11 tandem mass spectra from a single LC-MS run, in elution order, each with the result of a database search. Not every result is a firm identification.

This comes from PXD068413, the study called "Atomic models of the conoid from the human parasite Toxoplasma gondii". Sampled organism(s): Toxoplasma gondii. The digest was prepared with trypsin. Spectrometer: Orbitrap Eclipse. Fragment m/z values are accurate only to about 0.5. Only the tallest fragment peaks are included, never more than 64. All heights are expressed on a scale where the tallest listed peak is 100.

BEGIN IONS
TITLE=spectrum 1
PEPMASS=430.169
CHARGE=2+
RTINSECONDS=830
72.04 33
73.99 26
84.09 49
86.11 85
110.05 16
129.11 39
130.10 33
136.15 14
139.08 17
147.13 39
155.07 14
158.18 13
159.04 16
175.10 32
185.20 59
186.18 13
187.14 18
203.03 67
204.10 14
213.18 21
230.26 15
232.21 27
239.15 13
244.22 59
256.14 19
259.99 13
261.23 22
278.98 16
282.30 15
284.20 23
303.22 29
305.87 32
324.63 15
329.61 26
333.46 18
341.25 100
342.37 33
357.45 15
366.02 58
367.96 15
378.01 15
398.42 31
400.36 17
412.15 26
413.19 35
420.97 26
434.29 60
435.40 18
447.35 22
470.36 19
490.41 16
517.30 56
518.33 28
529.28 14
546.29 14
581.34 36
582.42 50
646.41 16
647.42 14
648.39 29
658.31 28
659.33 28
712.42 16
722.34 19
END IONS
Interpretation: M(ox)MM(ox)MAGR, probability 0.80
Neutral mass: 858.323 Da
Ions assigned: y4 434.29, y5 581.34, y1 175.10, y3 303.22, y2 232.21, b2-H2O 261.23, y4 isotope 435.40, b2 278.98, y6 712.42, y1-NH3 158.18

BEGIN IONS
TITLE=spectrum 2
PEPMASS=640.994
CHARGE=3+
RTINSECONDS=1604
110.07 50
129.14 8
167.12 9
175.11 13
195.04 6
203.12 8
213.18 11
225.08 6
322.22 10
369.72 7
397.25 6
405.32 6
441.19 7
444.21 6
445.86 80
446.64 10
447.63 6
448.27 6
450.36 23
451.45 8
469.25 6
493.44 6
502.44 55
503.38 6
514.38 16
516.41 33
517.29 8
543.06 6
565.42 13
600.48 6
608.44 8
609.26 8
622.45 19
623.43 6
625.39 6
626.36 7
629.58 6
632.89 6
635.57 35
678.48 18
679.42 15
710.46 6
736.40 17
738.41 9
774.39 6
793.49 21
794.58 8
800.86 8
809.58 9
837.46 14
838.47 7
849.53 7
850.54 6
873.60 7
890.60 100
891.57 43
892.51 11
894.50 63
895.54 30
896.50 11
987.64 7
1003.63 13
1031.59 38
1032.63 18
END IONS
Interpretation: SHDRELVGHPDIDKFR, probability 0.99
PTMs: none | Matched intensity: 68% | Neutral mass: 1919.960 Da | Stretches of unproven order: S1-H2, D3-E5
Ions assigned: y7 890.60, y7^2 445.86, b8 894.50, imm. H 110.07, y7 isotope 891.57, b9 1031.59, b9^2 516.41, b8 isotope 895.54, y3 450.36, y6 793.49, b11^2 622.45, b9 isotope 1032.63, y5 678.48, b13^2 736.40, y8^2 514.38, b7 837.46, y1 175.11, y4 565.42, y2 322.22, b6 738.41, a7 809.58, y6 isotope 794.58, y3 isotope 451.45, b6^2 369.72, y7-NH3 873.60, b7 isotope 838.47, y6^2 397.25, y9^2 543.06, a6 710.46, b2 225.08, b5 625.39

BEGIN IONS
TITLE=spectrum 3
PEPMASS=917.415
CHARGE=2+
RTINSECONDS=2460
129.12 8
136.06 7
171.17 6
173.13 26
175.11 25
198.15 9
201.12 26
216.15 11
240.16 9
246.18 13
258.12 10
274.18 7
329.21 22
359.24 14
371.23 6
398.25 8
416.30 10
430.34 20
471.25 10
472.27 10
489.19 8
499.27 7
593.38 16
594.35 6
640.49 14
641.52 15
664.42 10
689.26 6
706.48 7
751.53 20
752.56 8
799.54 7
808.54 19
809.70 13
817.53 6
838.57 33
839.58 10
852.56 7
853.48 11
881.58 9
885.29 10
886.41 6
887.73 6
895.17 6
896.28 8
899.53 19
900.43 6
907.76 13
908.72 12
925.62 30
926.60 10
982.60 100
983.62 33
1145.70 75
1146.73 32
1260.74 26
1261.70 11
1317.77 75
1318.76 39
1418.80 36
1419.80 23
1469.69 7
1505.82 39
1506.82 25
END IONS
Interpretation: AEQSTGDYGSSSAYALAR, probability 0.99
PTMs: none | Matched intensity: 77% | Neutral mass: 1832.815 Da | Stretches of unproven order: A1-E2
Ions assigned: y10 982.60, y11 1145.70, y13 1317.77, y15 1505.82, y13 isotope 1318.76, y14 1418.80, y8 838.57, y10 isotope 983.62, y11 isotope 1146.73, y9 925.62, a2 173.13, b2 201.12, y12 1260.74, y1 175.11, y15 isotope 1506.82, y14 isotope 1419.80, b3 329.21, y4 430.34, y7 751.53, y16-H2O^2 808.54, y5 593.38, y3 359.24, y2 246.18, y12 isotope 1261.70, b4 416.30, y8 isotope 839.58, y6 664.42, y9 isotope 926.60, b4-H2O 398.25, y7 isotope 752.56, b8 852.56, imm. Y 136.06, b5-H2O 499.27, b7 689.26, y16^2 817.53, y5 isotope 594.35

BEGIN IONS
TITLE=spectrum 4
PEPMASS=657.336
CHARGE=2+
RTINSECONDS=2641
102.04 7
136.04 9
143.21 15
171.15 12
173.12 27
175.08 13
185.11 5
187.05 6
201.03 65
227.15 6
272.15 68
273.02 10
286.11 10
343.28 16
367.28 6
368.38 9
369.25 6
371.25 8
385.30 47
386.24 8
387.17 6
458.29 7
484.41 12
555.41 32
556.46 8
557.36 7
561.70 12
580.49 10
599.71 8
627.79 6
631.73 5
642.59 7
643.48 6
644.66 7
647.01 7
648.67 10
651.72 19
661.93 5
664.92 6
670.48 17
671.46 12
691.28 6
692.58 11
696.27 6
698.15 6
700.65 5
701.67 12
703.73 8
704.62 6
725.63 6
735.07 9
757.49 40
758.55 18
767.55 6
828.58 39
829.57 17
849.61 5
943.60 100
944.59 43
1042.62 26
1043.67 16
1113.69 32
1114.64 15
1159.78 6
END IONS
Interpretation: AEAVDASDAVPLR, probability 0.99
PTMs: none | Matched intensity: 70% | Neutral mass: 1312.657 Da | Stretches of unproven order: A1-E2, P11-L12
Ions assigned: y9 943.60, b3 272.15, b2 201.03, y3 385.30, y9 isotope 944.59, y7 757.49, y8 828.58, y11 1113.69, y5 555.41, a2 173.12, y10 1042.62, y7 isotope 758.55, y8 isotope 829.57, y6 670.48, y10 isotope 1043.67, a4 343.28, y11 isotope 1114.64, y1 175.08, y4 484.41, p-H2O^2 648.67, y3-NH3 368.38, b4 371.25, y3 isotope 386.24, y5 isotope 556.46, a5 458.29, y3-H2O 367.28

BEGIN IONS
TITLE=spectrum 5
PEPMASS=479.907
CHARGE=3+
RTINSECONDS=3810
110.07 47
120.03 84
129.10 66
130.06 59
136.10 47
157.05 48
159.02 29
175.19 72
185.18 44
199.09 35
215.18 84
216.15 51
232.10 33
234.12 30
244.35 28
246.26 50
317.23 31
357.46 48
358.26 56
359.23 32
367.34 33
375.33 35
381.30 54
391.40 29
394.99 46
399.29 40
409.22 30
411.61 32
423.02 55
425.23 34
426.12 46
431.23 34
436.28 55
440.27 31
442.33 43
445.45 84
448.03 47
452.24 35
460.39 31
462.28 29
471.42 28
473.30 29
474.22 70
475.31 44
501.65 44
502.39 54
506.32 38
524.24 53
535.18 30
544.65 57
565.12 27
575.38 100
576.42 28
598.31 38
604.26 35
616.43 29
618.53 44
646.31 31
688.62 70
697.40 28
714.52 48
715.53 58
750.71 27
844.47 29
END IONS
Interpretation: C(cam)VYTPELTDAIR, probability 0.99
PTMs: carbamidomethylation on C1 | Matched intensity: 15% | Neutral mass: 1436.699 Da | Stretches of unproven order: C1-T4, T8-I11
Ions assigned: y5 575.38, y1 175.19, y6 688.62, b4 524.24, imm. Y 136.10, a2 232.10, y7^2 409.22, y5 isotope 576.42

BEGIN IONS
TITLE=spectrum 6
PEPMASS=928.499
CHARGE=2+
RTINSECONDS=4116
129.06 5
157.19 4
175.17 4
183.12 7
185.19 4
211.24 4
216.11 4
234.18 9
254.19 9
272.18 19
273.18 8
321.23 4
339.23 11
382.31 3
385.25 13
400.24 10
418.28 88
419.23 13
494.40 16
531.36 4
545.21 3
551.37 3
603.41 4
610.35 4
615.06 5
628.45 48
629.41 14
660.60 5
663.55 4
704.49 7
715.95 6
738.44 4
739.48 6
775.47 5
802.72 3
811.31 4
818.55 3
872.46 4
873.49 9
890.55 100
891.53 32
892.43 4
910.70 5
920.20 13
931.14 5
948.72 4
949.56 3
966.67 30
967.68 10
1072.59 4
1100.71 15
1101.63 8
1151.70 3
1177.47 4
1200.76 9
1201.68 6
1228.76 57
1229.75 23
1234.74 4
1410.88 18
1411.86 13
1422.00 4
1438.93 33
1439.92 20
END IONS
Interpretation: RLDFATADPLQPLPSSK, probability 0.99
PTMs: none | Matched intensity: 77% | Neutral mass: 1854.983 Da | Stretches of unproven order: R1-D3, F4-A5, S16-K17
Ions assigned: b8 890.55, y4 418.28, b11 1228.76, y6 628.45, b13 1438.93, b8 isotope 891.53, y9 966.67, b11 isotope 1229.75, b13 isotope 1439.92, a13 1410.88, b9^2 494.40, b10 1100.71, y6 isotope 629.41, y4 isotope 419.23, b3 385.25, y4-H2O 400.24, y9 isotope 967.68, a11 1200.76, y2 234.18, b8-NH3 873.49, b10 isotope 1101.63, b6 704.49, y7-NH3 739.48, b7 775.47, y5 531.36, y3 321.23, a10 1072.59, y9-H2O 948.72, b5 603.41, y7-H2O 738.44, b8-H2O 872.46

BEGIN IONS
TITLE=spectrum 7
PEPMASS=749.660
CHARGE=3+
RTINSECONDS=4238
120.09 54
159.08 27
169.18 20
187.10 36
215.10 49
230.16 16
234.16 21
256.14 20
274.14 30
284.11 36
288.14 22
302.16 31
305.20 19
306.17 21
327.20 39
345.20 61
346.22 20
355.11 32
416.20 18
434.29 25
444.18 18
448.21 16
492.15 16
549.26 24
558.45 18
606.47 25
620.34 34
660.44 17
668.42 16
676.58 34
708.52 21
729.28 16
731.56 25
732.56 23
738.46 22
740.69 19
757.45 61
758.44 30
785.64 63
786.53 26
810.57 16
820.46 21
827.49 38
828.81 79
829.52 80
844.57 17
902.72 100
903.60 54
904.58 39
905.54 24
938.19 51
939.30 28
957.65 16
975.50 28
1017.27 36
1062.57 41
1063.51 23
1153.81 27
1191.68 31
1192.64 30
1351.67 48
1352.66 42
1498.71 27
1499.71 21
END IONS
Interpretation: VDSAAFSAFC(cam)ESAFHADEASK, probability 0.99
PTMs: carbamidomethylation on C10 | Matched intensity: 58% | Neutral mass: 2245.958 Da | Stretches of unproven order: V1-D2, A13-F14, S20-K21
Ions assigned: y16^2 902.72, y15^2 828.81, y14^2 785.64, y7 757.45, imm. F 120.09, y17^2 938.19, b2 215.10, y12 1351.67, y12 isotope 1352.66, y10 1062.57, y19^2 1017.27, a2 187.10, y6 620.34, y12^2 676.58, y10^3 355.11, y11 1191.68, b3 302.16, a3 274.14, y7 isotope 758.44, y11 isotope 1192.64, y9 975.50, y13 1498.71, y4 434.29, y5 549.26, y10 isotope 1063.51, y3-NH3 288.14, y2 234.16, y13 isotope 1499.71, y3 305.20, b5 444.18, y4-H2O or a5 416.20, b7-H2O 660.44

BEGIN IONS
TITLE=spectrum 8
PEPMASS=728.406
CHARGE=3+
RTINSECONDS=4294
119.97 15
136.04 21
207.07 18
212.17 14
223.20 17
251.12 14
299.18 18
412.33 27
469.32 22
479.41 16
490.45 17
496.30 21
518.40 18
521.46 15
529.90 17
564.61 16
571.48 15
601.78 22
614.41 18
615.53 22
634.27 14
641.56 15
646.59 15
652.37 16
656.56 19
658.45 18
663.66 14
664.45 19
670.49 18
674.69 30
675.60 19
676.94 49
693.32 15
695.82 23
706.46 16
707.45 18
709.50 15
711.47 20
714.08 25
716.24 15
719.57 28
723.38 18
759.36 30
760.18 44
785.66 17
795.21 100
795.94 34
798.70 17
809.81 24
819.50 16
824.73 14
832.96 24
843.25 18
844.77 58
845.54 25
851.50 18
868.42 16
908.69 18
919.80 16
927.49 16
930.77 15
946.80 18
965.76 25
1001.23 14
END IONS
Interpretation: VGPNQVAGLGAAIPDLREHLR, probability 0.99
PTMs: none | Matched intensity: 24% | Neutral mass: 2182.196 Da | Stretches of unproven order: V1-P3, G10-R21
Ions assigned: y15^2 795.21, y16^2 844.77, y14^2 759.36, y12^2 674.69, y18^2 965.76, b5 496.30, b12^2 or y8^2 518.40, b8 723.38, y17^2 908.69, b9-NH3 819.50

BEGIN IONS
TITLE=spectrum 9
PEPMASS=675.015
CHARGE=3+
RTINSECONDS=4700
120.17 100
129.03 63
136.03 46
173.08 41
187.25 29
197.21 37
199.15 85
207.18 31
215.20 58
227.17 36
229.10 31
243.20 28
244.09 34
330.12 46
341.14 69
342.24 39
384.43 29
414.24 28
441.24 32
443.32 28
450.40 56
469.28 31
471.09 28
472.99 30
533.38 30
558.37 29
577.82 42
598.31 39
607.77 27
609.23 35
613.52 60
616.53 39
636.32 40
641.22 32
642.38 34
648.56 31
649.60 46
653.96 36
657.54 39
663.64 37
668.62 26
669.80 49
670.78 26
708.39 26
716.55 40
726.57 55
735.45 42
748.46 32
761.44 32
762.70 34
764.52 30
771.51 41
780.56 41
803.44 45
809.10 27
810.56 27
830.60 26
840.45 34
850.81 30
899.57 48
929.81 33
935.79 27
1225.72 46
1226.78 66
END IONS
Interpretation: ELTDILIADYDYEKPPK, probability 0.99
PTMs: none | Matched intensity: 27% | Neutral mass: 2022.023 Da | Stretches of unproven order: E1-L2, D4-I5, D9-D11, P16-K17
Ions assigned: y3 341.14, y1-H2O 129.03, y10^2 613.52, a2 215.20, y12^2 726.57, y11^2 669.80, imm. Y 136.03, y10 1225.72, y9^2 577.82, y5 598.31, y14^2 840.45, y2 244.09, y6 761.44, y4 469.28, b2 243.20

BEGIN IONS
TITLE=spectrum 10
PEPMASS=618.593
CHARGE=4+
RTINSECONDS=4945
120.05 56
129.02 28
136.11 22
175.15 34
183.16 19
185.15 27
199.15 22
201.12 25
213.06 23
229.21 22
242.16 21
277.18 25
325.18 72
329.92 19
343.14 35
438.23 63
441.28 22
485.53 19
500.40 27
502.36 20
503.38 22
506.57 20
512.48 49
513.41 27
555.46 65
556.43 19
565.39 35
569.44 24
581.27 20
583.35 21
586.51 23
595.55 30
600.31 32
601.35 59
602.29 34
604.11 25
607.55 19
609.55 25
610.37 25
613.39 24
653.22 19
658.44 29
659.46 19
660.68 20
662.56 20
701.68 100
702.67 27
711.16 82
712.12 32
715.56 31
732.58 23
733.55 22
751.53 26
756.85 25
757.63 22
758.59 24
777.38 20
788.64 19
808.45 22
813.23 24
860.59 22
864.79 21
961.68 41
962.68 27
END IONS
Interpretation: ETVASLLEVQPSGAQPLSVVYKR, probability 0.99
PTMs: none | Matched intensity: 21% | Neutral mass: 2470.343 Da | Stretches of unproven order: E1-L6, L7-Q10, G13-Q15, P16-L17, S18-V19, V20-K22
Ions assigned: y13^2 701.68, b6 601.35, y8 961.68, y4 565.39, y1 175.15, y8 isotope 962.68, y6 751.53, y11^2 609.55, imm. Y 136.11, b6-H2O 583.35, y12^2 653.22

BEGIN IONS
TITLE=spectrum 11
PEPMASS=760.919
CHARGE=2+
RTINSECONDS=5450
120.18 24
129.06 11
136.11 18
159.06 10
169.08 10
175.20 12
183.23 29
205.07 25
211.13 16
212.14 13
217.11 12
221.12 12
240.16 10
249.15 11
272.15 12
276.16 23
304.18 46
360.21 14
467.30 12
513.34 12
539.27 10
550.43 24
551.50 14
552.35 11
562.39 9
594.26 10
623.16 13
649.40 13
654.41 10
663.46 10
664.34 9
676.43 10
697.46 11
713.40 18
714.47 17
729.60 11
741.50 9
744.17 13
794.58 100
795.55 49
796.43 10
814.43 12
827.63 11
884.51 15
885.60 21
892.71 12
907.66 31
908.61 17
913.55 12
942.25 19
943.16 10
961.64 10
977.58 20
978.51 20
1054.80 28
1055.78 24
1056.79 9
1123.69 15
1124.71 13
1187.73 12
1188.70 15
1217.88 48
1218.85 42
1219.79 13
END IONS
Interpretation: M(ox)GVYFLPALGIAPR, probability 0.99
PTMs: oxidation on M1 | Matched intensity: 45% | Neutral mass: 1519.823 Da | Stretches of unproven order: M1-G2, A8-L9, G10-A12
Ions assigned: y8 794.58, y8 isotope 795.55, y11 1217.88, b3 304.18, y11 isotope 1218.85, y9 907.66, y10 1054.80, b2 205.07, y10 isotope 1055.78, a3 276.16, imm. Y 136.11, y9 isotope 908.61, y5 513.34, y2 272.15, y1 175.20, b4 467.30, y7 697.46